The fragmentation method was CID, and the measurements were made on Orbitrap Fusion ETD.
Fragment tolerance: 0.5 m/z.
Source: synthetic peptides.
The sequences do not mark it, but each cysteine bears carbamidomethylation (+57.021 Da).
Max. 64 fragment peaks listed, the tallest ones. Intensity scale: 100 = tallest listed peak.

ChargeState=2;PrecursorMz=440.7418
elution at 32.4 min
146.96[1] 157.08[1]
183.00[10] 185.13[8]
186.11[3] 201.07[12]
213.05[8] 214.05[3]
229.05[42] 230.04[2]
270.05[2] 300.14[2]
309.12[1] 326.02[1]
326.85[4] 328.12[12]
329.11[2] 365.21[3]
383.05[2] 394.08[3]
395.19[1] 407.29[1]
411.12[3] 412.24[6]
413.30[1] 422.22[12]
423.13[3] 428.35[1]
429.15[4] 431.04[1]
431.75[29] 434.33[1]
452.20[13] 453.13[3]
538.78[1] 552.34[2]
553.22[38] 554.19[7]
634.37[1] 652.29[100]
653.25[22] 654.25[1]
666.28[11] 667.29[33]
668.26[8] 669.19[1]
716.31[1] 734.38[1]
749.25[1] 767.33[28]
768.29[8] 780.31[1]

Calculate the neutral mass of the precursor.
The calculation (m/z − 1.00728) × 2 returns 879.469 Da.

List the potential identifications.
IDVTSFAK
Conf.: 0.99
Could also be: n/a

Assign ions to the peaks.
365.21 -> y_3, 452.20 -> y_4, 553.22 -> y_5, 652.29 -> y_6, 326.85 -> y_6^2+, 767.33 -> y_7, 229.05 -> b_2, 328.12 -> b_3, 429.15 -> b_4, 411.12 -> b_4-18, 300.14 -> a_3, 201.07 -> a_2 or y_2-17, 431.75 -> precursor-18^2+, 453.13 -> y_4 iso1, 554.19 -> y_5 iso1, 653.25 -> y_6 iso1, 768.29 -> y_7 iso1